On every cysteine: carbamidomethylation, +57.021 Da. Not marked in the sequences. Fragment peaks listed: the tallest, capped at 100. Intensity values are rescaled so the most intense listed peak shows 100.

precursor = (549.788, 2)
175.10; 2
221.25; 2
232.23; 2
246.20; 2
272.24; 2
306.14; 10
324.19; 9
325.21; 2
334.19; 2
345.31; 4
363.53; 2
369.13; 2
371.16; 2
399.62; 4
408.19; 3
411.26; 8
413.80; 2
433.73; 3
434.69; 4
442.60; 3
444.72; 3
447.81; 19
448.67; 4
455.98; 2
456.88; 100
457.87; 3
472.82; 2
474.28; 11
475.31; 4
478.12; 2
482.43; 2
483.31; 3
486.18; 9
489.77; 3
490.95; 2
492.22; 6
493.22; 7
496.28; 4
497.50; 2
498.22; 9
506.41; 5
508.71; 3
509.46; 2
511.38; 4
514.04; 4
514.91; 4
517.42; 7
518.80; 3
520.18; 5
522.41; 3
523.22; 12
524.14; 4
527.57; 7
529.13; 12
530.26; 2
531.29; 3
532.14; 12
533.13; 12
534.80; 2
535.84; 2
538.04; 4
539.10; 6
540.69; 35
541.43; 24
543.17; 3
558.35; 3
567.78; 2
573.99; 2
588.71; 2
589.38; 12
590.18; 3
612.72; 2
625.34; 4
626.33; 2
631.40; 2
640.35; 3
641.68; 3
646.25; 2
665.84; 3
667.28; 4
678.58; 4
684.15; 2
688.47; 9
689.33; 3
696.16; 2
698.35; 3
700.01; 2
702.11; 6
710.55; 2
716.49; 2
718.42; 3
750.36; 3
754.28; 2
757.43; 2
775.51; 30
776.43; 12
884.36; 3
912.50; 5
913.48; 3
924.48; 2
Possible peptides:
* SVHSVDELGR (0.99)
Formula: C45H75N15O17 | Calculated monoisotopic mass: 1097.5465 Da | Share of listed intensity explained: 50% | Order not fixed by the main ion series: S1-V2
Peak identities: 232.23 (y2), 306.14 (b3-H2O), 324.19 (b3), 345.31 (y3), 411.26 (b4), 447.81 (y8-H2O^2), 456.88 (y8^2), 474.28 (y4), 475.31 (y4+i), 492.22 (b5-H2O), 540.69 (p-H2O^2), 589.38 (y5), 590.18 (y5+i), 625.34 (b6), 626.33 (b6+i), 688.47 (y6), 689.33 (y6+i), 757.43 (y7-H2O), 775.51 (y7), 776.43 (y7+i), 912.50 (y8), 913.48 (y8+i), 924.48 (b9)

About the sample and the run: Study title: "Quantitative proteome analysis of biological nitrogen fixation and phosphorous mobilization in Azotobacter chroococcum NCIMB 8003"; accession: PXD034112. Sample details: organism: Azotobacter chroococcum; strain: NCIMB 8003; material: cells. The peptides result from digestion with trypsin. Spectra were recorded on Orbitrap Fusion using CID fragmentation. Expect fragment mass errors of up to 0.5 m/z.